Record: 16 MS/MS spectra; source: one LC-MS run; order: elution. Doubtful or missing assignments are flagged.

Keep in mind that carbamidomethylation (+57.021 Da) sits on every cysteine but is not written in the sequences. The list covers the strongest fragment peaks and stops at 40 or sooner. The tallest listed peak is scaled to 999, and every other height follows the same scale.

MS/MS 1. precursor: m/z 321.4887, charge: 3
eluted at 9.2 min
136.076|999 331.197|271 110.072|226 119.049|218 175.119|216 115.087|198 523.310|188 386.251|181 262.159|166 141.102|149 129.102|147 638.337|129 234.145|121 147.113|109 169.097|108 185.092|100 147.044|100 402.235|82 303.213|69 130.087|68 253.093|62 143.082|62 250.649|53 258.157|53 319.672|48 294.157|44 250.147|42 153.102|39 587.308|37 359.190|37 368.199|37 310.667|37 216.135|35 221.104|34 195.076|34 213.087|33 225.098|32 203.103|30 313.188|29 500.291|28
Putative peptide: VM[+15.9949]EQQPSK, low, 40%
Interpreted peaks:
136.076|999 [none] 331.197|271 [y3] 110.072|226 [none] 119.049|218 [none] 175.119|216 [none] 115.087|198 [none] 523.310|188 [none] 386.251|181 [none] 262.159|166 [none] 141.102|149 [none] 129.102|147 [y1-H2O] 638.337|129 [none] 234.145|121 [y2] 147.113|109 [y1] 169.097|108 [none] 185.092|100 [none] 147.044|100 [none] 402.235|82 [none] 303.213|69 [none] 130.087|68 [y1-NH3] 253.093|62 [none] 143.082|62 [none] 250.649|53 [none] 258.157|53 [none] 319.672|48 [none] 294.157|44 [y5²⁺] 250.147|42 [none] 153.102|39 [none] 587.308|37 [y5] 359.190|37 [none] 368.199|37 [none] 310.667|37 [none] 216.135|35 [y2-H2O] 221.104|34 [none] 195.076|34 [none] 213.087|33 [none] 225.098|32 [none] 203.103|30 [none] 313.188|29 [y3-H2O] 500.291|28 [none]

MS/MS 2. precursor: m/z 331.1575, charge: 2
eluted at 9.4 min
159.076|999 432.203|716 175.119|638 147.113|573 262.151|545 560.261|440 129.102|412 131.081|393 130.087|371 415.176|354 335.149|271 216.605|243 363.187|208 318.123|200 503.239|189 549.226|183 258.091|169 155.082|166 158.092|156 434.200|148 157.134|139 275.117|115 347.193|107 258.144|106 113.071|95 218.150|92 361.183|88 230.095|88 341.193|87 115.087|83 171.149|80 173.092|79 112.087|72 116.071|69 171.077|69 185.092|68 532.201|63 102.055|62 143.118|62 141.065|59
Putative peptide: not identified

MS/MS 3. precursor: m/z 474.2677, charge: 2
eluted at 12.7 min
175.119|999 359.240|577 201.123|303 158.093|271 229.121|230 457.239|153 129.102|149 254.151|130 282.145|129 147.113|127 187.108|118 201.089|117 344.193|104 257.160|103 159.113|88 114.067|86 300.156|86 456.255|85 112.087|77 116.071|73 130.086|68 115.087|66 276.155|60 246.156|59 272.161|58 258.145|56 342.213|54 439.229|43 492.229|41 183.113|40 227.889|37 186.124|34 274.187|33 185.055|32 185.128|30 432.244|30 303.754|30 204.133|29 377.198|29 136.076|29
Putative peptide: no confident match

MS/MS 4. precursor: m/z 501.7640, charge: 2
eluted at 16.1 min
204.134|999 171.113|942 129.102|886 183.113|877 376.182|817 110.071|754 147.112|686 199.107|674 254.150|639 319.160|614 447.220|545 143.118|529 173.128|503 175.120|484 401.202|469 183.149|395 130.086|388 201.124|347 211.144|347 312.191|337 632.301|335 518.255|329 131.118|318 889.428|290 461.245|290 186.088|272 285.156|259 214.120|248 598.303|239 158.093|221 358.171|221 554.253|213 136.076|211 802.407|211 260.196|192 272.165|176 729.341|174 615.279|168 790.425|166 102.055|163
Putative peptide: LGTEMNPLK, fairly high, 90% / KEINDIDR, very low, 10%
Different peptides fit this precursor.
Mass error: -8.1 ppm
Order taken from the database: L1-G2, T3-E4, M5-P7
Interpreted peaks for the leading candidate:
204.134|999 [none] 171.113|942 [b2] 129.102|886 [y1-H2O] 183.113|877 [none] 376.182|817 [none] 110.071|754 [none] 147.112|686 [y1] 199.107|674 [none] 254.150|639 [b3-H2O] 319.160|614 [none] 447.220|545 [none] 143.118|529 [a2] 173.128|503 [none] 175.120|484 [none] 401.202|469 [b4] 183.149|395 [none] 130.086|388 [y1-NH3] 201.124|347 [none] 211.144|347 [none] 312.191|337 [none] 632.301|335 [none] 518.255|329 [none] 131.118|318 [none] 889.428|290 [none] 461.245|290 [none] 186.088|272 [none] 285.156|259 [none] 214.120|248 [none] 598.303|239 [none] 158.093|221 [none] 358.171|221 [none] 554.253|213 [none] 136.076|211 [none] 802.407|211 [none] 260.196|192 [y2] 272.165|176 [none] 729.341|174 [none] 615.279|168 [none] 790.425|166 [none] 102.055|163 [Imm-E]

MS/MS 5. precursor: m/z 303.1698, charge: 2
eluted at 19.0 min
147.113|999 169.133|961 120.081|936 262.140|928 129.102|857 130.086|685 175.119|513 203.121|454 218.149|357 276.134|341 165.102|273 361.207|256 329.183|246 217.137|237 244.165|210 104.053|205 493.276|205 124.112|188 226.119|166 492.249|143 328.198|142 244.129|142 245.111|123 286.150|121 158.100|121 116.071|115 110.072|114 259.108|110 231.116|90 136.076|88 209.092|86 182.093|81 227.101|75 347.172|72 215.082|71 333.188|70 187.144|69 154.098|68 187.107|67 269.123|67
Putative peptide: no confident match

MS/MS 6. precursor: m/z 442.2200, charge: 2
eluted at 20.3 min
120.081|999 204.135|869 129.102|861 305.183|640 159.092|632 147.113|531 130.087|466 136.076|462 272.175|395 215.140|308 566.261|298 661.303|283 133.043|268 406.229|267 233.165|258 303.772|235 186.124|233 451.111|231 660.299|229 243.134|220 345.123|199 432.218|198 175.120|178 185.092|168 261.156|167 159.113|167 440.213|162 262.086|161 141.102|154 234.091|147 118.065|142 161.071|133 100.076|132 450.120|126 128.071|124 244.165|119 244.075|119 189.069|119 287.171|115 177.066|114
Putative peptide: not identified

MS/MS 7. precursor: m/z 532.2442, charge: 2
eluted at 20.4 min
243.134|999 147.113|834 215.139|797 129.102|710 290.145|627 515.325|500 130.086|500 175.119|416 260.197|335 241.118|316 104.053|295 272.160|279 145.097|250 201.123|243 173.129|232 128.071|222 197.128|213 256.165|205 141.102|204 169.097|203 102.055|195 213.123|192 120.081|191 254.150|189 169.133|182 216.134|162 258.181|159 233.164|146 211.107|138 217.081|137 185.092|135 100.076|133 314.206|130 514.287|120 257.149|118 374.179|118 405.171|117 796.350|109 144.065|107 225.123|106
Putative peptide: unknown

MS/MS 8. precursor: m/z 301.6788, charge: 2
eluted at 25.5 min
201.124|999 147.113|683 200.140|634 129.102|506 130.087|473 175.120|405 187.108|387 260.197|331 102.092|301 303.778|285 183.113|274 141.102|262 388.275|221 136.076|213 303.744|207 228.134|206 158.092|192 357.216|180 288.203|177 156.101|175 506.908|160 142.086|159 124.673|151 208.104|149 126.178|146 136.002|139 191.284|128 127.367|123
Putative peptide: no peptide assigned

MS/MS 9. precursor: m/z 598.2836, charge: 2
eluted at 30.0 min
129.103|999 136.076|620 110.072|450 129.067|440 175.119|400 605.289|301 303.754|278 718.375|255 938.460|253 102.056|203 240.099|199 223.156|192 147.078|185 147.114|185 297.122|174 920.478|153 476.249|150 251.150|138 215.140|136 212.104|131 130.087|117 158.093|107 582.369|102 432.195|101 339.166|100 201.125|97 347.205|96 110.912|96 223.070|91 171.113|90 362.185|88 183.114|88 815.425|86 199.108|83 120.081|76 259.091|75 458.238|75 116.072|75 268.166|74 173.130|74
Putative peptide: EQGYIEEATR, high, 98%
Mass error: +0.8 ppm
Taxon: Drosophila melanogaster
Order taken from the database: E1-Q2, G3-Y4, A8-T9
Interpreted peaks:
129.103|999 [none] 136.076|620 [Imm-Y] 110.072|450 [none] 129.067|440 [none] 175.119|400 [y1] 605.289|301 [y5] 303.754|278 [none] 718.375|255 [y6] 938.460|253 [y8] 102.056|203 [a1] 240.099|199 [b2-H2O] 223.156|192 [none] 147.078|185 [none] 147.114|185 [none] 297.122|174 [b3-H2O] 920.478|153 [none] 476.249|150 [y4] 251.150|138 [none] 215.140|136 [none] 212.104|131 [none] 130.087|117 [none] 158.093|107 [y1-NH3] 582.369|102 [none] 432.195|101 [none] 339.166|100 [none] 201.125|97 [none] 347.205|96 [y3] 110.912|96 [none] 223.070|91 [none] 171.113|90 [none] 362.185|88 [none] 183.114|88 [none] 815.425|86 [none] 199.108|83 [none] 120.081|76 [none] 259.091|75 [none] 458.238|75 [y4-H2O] 116.072|75 [none] 268.166|74 [none] 173.130|74 [none]

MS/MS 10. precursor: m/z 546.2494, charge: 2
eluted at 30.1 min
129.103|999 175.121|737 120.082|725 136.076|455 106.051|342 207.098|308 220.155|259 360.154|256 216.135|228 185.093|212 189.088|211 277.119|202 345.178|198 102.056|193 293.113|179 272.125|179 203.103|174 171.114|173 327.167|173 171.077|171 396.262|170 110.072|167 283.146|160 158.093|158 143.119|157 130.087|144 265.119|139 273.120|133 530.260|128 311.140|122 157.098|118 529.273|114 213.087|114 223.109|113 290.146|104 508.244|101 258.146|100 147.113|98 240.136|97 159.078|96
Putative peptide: SKEYFETTS, medium, 75%
Interpreted peaks:
129.103|999 [none] 175.121|737 [none] 120.082|725 [Imm-F] 136.076|455 [Imm-Y] 106.051|342 [y1] 207.098|308 [y2] 220.155|259 [none] 360.154|256 [none] 216.135|228 [b2] 185.093|212 [none] 189.088|211 [y2-H2O] 277.119|202 [none] 345.178|198 [b3] 102.056|193 [Imm-E] 293.113|179 [none] 272.125|179 [none] 203.103|174 [none] 171.114|173 [none] 327.167|173 [b3-H2O] 171.077|171 [none] 396.262|170 [none] 110.072|167 [none] 283.146|160 [none] 158.093|158 [none] 143.119|157 [none] 130.087|144 [none] 265.119|139 [none] 273.120|133 [none] 530.260|128 [none] 311.140|122 [none] 157.098|118 [none] 529.273|114 [none] 213.087|114 [none] 223.109|113 [none] 290.146|104 [none] 508.244|101 [b4] 258.146|100 [none] 147.113|98 [none] 240.136|97 [none] 159.078|96 [none]

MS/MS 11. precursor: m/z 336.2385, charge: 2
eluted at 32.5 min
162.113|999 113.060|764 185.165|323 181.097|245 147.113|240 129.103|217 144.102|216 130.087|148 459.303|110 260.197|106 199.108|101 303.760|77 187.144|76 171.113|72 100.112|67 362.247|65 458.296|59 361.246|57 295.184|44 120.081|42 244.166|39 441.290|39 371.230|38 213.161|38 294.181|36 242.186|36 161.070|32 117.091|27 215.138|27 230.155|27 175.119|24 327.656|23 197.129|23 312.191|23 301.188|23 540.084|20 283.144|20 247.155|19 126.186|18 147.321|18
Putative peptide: unknown

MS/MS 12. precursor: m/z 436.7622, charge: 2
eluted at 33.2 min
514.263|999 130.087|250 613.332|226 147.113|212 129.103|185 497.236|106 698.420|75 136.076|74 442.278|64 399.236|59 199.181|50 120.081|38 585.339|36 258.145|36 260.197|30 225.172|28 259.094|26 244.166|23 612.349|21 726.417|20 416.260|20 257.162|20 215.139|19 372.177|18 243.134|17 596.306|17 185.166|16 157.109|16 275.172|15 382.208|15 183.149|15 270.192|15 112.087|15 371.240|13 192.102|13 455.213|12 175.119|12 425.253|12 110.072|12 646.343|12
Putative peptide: RLEDVIK, fairly high, 85%
Mass error: -3.3 ppm
Taxon: Drosophila melanogaster
Order taken from the database: R1-L2
Interpreted peaks:
514.263|999 [b4] 130.087|250 [y1-NH3] 613.332|226 [b5] 147.113|212 [y1] 129.103|185 [y1-H2O] 497.236|106 [b4-NH3] 698.420|75 [a6] 136.076|74 [none] 442.278|64 [none] 399.236|59 [b3] 199.181|50 [none] 120.081|38 [none] 585.339|36 [a5] 258.145|36 [none] 260.197|30 [y2] 225.172|28 [none] 259.094|26 [none] 244.166|23 [none] 612.349|21 [none] 726.417|20 [b6] 416.260|20 [none] 257.162|20 [none] 215.139|19 [internal LE-CO] 372.177|18 [none] 243.134|17 [internal LE] 596.306|17 [b5-NH3] 185.166|16 [none] 157.109|16 [none] 275.172|15 [none] 382.208|15 [b3-NH3] 183.149|15 [none] 270.192|15 [b2] 112.087|15 [Imm-R-NH3] 371.240|13 [a3] 192.102|13 [none] 455.213|12 [none] 175.119|12 [none] 425.253|12 [none] 110.072|12 [none] 646.343|12 [none]

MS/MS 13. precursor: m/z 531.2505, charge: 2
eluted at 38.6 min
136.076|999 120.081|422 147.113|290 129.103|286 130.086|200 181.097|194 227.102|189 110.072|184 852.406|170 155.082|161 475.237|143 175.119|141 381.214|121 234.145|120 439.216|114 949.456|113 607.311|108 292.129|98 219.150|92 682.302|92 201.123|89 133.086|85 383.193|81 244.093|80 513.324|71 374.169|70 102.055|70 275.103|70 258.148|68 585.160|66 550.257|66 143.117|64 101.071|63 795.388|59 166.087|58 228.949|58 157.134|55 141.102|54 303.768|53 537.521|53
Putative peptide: YQYPEFSK, medium, 80%
Interpreted peaks:
136.076|999 [Imm-Y] 120.081|422 [Imm-F] 147.113|290 [y1] 129.103|286 [y1-H2O] 130.086|200 [y1-NH3] 181.097|194 [none] 227.102|189 [internal PE] 110.072|184 [none] 852.406|170 [none] 155.082|161 [none] 475.237|143 [none] 175.119|141 [none] 381.214|121 [y3] 234.145|120 [y2] 439.216|114 [none] 949.456|113 [none] 607.311|108 [y5] 292.129|98 [b2] 219.150|92 [none] 682.302|92 [none] 201.123|89 [none] 133.086|85 [none] 383.193|81 [none] 244.093|80 [none] 513.324|71 [none] 374.169|70 [internal PEF] 102.055|70 [Imm-E] 275.103|70 [b2-NH3] 258.148|68 [none] 585.160|66 [none] 550.257|66 [none] 143.117|64 [none] 101.071|63 [Imm-Q] 795.388|59 [none] 166.087|58 [none] 228.949|58 [none] 157.134|55 [none] 141.102|54 [none] 303.768|53 [none] 537.521|53 [none]

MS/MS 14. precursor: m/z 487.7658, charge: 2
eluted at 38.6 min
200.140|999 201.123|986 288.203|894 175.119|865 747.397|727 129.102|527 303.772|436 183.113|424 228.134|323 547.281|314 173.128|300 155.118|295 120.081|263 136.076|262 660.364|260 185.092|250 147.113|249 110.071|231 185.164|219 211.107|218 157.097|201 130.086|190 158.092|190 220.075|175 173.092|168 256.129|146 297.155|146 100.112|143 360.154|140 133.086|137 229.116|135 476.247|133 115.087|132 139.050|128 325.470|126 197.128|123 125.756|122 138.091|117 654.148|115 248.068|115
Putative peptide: NLSLAVSDR, fairly high, 90%
Mass error: -2.3 ppm
Order taken from the database: N1-L2, V6-D8
Interpreted peaks:
200.140|999 [a2] 201.123|986 [none] 288.203|894 [none] 175.119|865 [y1] 747.397|727 [y7] 129.102|527 [none] 303.772|436 [none] 183.113|424 [none] 228.134|323 [b2] 547.281|314 [y5] 173.128|300 [none] 155.118|295 [none] 120.081|263 [none] 136.076|262 [none] 660.364|260 [y6] 185.092|250 [none] 147.113|249 [none] 110.071|231 [none] 185.164|219 [none] 211.107|218 [b2-NH3] 157.097|201 [none] 130.086|190 [none] 158.092|190 [y1-NH3] 220.075|175 [none] 173.092|168 [none] 256.129|146 [none] 297.155|146 [b3-H2O] 100.112|143 [none] 360.154|140 [y3-NH3] 133.086|137 [none] 229.116|135 [none] 476.247|133 [y4] 115.087|132 [none] 139.050|128 [none] 325.470|126 [none] 197.128|123 [none] 125.756|122 [none] 138.091|117 [none] 654.148|115 [none] 248.068|115 [none]

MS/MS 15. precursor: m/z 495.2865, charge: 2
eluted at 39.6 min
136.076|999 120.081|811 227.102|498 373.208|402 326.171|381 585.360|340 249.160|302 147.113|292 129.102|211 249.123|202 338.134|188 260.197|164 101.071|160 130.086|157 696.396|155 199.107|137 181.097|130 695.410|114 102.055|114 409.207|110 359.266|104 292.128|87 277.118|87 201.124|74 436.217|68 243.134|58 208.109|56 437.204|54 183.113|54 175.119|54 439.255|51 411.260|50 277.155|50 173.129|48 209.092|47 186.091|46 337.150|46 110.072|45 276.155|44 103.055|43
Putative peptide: IYQPEVLK, fairly high, 90%
Mass error: -0.9 ppm
Order taken from the database: I1-Y2, P4-E5
Interpreted peaks:
136.076|999 [Imm-Y] 120.081|811 [none] 227.102|498 [none] 373.208|402 [none] 326.171|381 [internal PEV] 585.360|340 [y5] 249.160|302 [a2] 147.113|292 [y1] 129.102|211 [y1-H2O] 249.123|202 [none] 338.134|188 [none] 260.197|164 [y2] 101.071|160 [Imm-Q] 130.086|157 [y1-NH3] 696.396|155 [y6-NH3] 199.107|137 [none] 181.097|130 [none] 695.410|114 [y6-H2O] 102.055|114 [Imm-E] 409.207|110 [none] 359.266|104 [y3] 292.128|87 [none] 277.118|87 [none] 201.124|74 [none] 436.217|68 [none] 243.134|58 [none] 208.109|56 [none] 437.204|54 [none] 183.113|54 [none] 175.119|54 [none] 439.255|51 [internal PEVL] 411.260|50 [none] 277.155|50 [b2] 173.129|48 [none] 209.092|47 [none] 186.091|46 [none] 337.150|46 [none] 110.072|45 [none] 276.155|44 [none] 103.055|43 [none]

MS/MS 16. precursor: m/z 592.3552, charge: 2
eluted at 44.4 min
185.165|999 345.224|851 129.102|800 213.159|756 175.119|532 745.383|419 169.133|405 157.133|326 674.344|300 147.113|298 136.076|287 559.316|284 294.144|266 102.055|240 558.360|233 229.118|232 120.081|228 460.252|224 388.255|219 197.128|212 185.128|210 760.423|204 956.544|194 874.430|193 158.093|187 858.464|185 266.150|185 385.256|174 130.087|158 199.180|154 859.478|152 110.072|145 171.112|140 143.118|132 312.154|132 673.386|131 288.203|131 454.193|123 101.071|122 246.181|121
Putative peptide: KVPVTLEEIR, fairly high, 90%
Mass error: -1.2 ppm
Order taken from the database: K1-V2, T5-E8
Interpreted peaks:
185.165|999 [none] 345.224|851 [none] 129.102|800 [none] 213.159|756 [none] 175.119|532 [y1] 745.383|419 [none] 169.133|405 [none] 157.133|326 [none] 674.344|300 [none] 147.113|298 [none] 136.076|287 [none] 559.316|284 [none] 294.144|266 [none] 102.055|240 [Imm-E] 558.360|233 [none] 229.118|232 [none] 120.081|228 [none] 460.252|224 [none] 388.255|219 [none] 197.128|212 [none] 185.128|210 [none] 760.423|204 [y6] 956.544|194 [y8] 874.430|193 [none] 158.093|187 [y1-NH3] 858.464|185 [none] 266.150|185 [none] 385.256|174 [none] 130.087|158 [none] 199.180|154 [none] 859.478|152 [y7] 110.072|145 [none] 171.112|140 [none] 143.118|132 [none] 312.154|132 [none] 673.386|131 [none] 288.203|131 [y2] 454.193|123 [none] 101.071|122 [none] 246.181|121 [none]

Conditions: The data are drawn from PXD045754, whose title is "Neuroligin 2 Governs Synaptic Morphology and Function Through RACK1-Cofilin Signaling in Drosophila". This sample is of Drosophila melanogaster origin. The sample: extract: affinity pull-down. Enzymatic digestion was performed using trypsin. Fragmentation was carried out by HCD, with Q Exactive as the instrument.